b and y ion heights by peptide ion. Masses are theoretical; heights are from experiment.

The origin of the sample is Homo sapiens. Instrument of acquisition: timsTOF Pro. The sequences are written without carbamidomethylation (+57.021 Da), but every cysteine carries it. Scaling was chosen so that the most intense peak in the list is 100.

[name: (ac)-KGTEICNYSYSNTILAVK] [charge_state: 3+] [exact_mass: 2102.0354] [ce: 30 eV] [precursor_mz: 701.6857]
mz           abundance    Ion
======================================
329.182      50           b3
458.225      29           b4
571.309      55           b5
766.874      47           y13^2
823.416      100          y14^2
887.938      47           y15^2

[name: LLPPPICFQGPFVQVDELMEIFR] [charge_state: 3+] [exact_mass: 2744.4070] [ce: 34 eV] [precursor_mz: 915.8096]
mz           abundance    Ion
======================================
518.334      100          b5
564.314      29           y4
640.321      63           y10^2
689.855      73           y11^2
695.354      35           y5
791.448      42           b7
808.439      10           y6
811.916      67           y13^2
937.481      26           y7
1052.508     31           y8
1151.577     39           y9
1220.650     33           b11
1466.786     27           b13
1679.846     15           y14

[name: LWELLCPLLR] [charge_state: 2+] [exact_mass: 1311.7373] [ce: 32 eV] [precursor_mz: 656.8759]
mz           abundance    Ion
======================================
300.171      90           b2
429.213      36           b3
498.340      40           y4
542.297      43           b4
655.381      41           b5
658.370      22           y5
771.455      56           y6
884.539      24           y7
1013.581     100          y8

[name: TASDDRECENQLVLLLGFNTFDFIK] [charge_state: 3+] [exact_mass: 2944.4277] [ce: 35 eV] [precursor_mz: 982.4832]
mz           abundance    Ion
======================================
490.178      24           b5
522.292      45           y4
589.723      73           b10^2
653.752      87           b11^2
657.858      60           y11^2
710.294      57           b12^2
759.828      55           b13^2
763.935      59           y13^2
770.408      17           y6
816.370      36           b14^2
872.912      72           b15^2
884.451      36           y7
929.454      100          b16^2
957.965      80           b17^2
1031.499     36           b18^2
1031.520     23           y8
1088.521     84           b19^2
1088.541     47           y9
1201.625     23           y10
1212.579     61           b21^2
1400.168     66           b24^2

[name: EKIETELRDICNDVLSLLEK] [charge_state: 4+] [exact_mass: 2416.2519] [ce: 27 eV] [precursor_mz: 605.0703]
mz           abundance    Ion
======================================
371.229      100          b3
389.239      54           y3
500.271      20           b4
500.277      51           b8^2
502.324      20           y4
557.791      52           b9^2
589.356      49           y5
614.333      75           b10^2
694.348      75           b11^2
702.440      25           y6
730.362      7            b6
751.369      74           b12^2
801.508      25           y7
808.883      79           b13^2
858.417      59           b14^2
914.959      58           b15^2
916.535      38           y8

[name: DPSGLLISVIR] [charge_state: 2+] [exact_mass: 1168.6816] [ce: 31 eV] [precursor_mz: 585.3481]
mz           abundance    Ion
======================================
288.203      42           y2
300.119      100          b3
357.140      72           b4
474.303      70           y4
583.309      79           b6
587.388      90           y5
696.393      58           b7
700.472      28           y6
813.556      36           y7
870.577      64           y8
957.609      54           y9